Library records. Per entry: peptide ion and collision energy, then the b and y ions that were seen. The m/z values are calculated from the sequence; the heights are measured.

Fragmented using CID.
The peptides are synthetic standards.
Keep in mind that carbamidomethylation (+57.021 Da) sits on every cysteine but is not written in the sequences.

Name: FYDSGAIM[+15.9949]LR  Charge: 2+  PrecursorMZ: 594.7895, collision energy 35
878.440 | 1000 y8
763.413 | 330 y7
548.323 | 290 y4
676.381 | 280 y6
435.238 | 240 y3
311.139 | 230 b2
426.166 | 220 b3
641.257 | 150 b6
513.198 | 130 b4
619.360 | 130 y5
754.341 | 130 b7
288.203 | 70 y2
570.219 | 70 b5
901.376 | 60 b8
521.255 | 50 y9^2
1014.460 | 40 b9
1041.503 | 20 y9
175.119 | 10 y1

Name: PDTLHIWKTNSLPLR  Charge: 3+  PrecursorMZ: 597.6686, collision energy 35
789.959 | 1000 y13^2
682.893 | 958 y11^2
800.462 | 854 y7
557.822 | 698 y9^2
847.473 | 677 y14^2
385.256 | 646 y3
585.372 | 635 y5
614.364 | 604 y10^2
677.362 | 593 b6
699.415 | 531 y6
863.441 | 365 b7
564.278 | 354 b5
739.436 | 344 y12^2
498.340 | 302 y4
546.795 | 281 b9^2
464.782 | 260 y8^2
703.875 | 260 b12^2
496.272 | 250 b8^2
314.135 | 198 b3
991.536 | 177 b8
1114.637 | 167 y9
928.557 | 146 y8
427.219 | 115 b4
603.817 | 115 b10^2
213.087 | 104 b2
647.333 | 83 b11^2
432.224 | 73 b7^2
400.735 | 62 y7^2
293.190 | 52 y5^2
808.943 | 52 b14^2
175.119 | 42 y1
752.401 | 42 b13^2
1227.721 | 31 y10
288.203 | 21 y2
339.184 | 21 b6^2
1092.584 | 10 b9

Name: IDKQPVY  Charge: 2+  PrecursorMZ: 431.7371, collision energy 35
681.393 | 1000 b6
182.081 | 630 y1
634.356 | 530 y5
341.200 | 410 b6^2
749.383 | 300 y6
229.118 | 220 b2
378.202 | 130 y3
485.272 | 130 b4
291.666 | 40 b5^2
506.261 | 40 y4
582.325 | 40 b5
357.213 | 30 b3
281.150 | 20 y2

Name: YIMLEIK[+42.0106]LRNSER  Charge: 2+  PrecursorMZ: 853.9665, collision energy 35
529.309 | 1000 y8^2
1532.814 | 810 b12
505.237 | 400 y4
593.831 | 360 y9^2
650.322 | 360 b5
715.893 | 310 y11^2
601.852 | 270 b9^2
763.406 | 260 b6
408.195 | 250 b3
1202.697 | 230 b9
944.527 | 180 y7
277.155 | 140 b2
772.435 | 140 y12^2
774.422 | 140 y6
304.162 | 130 y2
933.511 | 130 b7
391.194 | 120 y3
472.767 | 110 y7^2
521.279 | 100 b4
1046.595 | 100 b8
1403.771 | 100 b11
1316.740 | 80 b10
658.873 | 70 b10^2
1186.654 | 70 y9
387.714 | 40 y6^2
661.338 | 40 y5
766.911 | 40 b12^2
467.259 | 30 b7^2
702.389 | 30 b11^2
1057.611 | 20 y8
1430.778 | 20 y11
523.801 | 10 b8^2